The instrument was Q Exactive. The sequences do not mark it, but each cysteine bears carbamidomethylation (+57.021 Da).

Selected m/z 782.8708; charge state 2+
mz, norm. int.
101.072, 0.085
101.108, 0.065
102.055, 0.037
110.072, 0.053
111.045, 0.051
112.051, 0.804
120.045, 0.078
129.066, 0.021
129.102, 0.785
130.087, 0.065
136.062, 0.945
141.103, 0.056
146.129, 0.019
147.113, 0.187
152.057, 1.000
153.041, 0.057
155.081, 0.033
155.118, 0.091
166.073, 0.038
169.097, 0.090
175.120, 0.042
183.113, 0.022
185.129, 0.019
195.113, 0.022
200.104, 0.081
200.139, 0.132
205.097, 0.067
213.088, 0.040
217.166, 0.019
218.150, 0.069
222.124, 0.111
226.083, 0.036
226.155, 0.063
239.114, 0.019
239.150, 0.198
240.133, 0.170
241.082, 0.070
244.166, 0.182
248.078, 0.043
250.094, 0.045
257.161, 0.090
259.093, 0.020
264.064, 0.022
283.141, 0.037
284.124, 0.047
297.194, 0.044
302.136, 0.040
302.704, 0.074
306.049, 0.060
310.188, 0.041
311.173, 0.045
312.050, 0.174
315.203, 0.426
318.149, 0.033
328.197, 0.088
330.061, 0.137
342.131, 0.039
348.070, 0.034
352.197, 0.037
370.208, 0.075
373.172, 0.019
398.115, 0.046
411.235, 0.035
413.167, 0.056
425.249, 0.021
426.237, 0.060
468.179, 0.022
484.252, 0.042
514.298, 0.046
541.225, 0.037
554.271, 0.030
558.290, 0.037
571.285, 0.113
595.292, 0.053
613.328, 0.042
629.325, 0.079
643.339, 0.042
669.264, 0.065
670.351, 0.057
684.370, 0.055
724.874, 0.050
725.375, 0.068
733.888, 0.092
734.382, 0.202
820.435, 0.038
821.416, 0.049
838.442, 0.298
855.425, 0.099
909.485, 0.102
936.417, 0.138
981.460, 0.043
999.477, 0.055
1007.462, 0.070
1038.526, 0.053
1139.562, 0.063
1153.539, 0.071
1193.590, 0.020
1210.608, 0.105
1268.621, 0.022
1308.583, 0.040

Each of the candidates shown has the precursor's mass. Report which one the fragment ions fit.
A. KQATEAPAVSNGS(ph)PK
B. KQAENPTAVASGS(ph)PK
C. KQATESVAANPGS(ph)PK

Candidate A.

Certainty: fairly high
Fragment matches:
  147.113 y1
  244.166 y2
  468.179 y4
  669.264 y6
  936.417 y9
  1007.462 y10
  1308.583 y13
  257.161 b2
  328.197 b3
  558.290 b5
  629.325 b6
  129.102 y1-H2O
  130.087 y1-NH3
  226.155 y2-H2O
  370.208 y4-H3PO4
  484.252 y5-H3PO4
  571.285 y6-H3PO4
  670.351 y7-H3PO4
  838.442 y9-H3PO4
  909.485 y10-H3PO4
  1038.526 y11-H3PO4
  1139.562 y12-H3PO4
  1210.608 y13-H3PO4
  239.150 b2-H2O
  240.133 b2-NH3
  310.188 b3-H2O
  311.173 b3-NH3
  411.235 b4-H2O
  101.108 a1
  733.888 precursor-H3PO4²⁺
  284.124 internal-ATE-H2O
  302.136 internal-ATE
  373.172 internal-ATEA
  101.072 imm. Q
  102.055 imm. E